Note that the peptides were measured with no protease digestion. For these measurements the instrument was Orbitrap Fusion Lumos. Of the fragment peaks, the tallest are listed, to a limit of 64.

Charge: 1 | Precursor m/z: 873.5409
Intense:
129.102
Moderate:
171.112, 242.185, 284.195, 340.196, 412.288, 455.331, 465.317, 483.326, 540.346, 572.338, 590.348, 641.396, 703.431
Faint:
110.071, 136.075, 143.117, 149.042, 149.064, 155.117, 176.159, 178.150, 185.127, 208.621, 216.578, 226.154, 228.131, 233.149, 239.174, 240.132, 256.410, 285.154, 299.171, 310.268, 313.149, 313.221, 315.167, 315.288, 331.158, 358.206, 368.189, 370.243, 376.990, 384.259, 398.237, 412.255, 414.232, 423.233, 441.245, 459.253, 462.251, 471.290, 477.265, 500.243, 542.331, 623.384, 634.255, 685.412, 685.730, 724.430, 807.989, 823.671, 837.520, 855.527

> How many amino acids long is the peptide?
The peptide is 9 residues long.

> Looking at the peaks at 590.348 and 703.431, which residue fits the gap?
Measured gap 113.083 versus residue mass 113.084: a match to leucine or isoleucine (L/I).

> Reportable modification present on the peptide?
No.

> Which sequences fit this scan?
1) VAIKAGTTL	confident, 99%

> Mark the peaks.
143.117 = a2 | 171.112 = b2 | 185.127 = int(AI) | 233.149 = y2 | 242.185 = int(IK) | 284.195 = b3 | 313.221 = int(AIK) | 331.158 = int(AGTT) | 358.206 = int(KAGT) | 370.243 = int(IKAG) | 384.259 = int(AIKA) | 412.288 = b4 | 455.331 = a5 | 462.251 = y5 | 465.317 = b5-H2O | 483.326 = b5 | 540.346 = b6 | 572.338 = y6-H2O | 590.348 = y6 | 623.384 = b7-H2O | 641.396 = b7 | 703.431 = y7 | 724.430 = b8-H2O | 855.527 = precursor-H2O

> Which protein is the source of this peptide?
Transmembrane protein 41B (TMEM41B, Q5BJD5, Homo sapiens), residues 243 to 251.

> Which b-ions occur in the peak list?
b2, b3, b4, b5, b6 and b7.

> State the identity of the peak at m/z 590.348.
m/z 590.348 is identified as y6, representing the last 6 residues (KAGTTL), charge 1+.

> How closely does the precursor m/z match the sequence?
Calculation gives m/z 873.5404, hence an error of +0.6 ppm.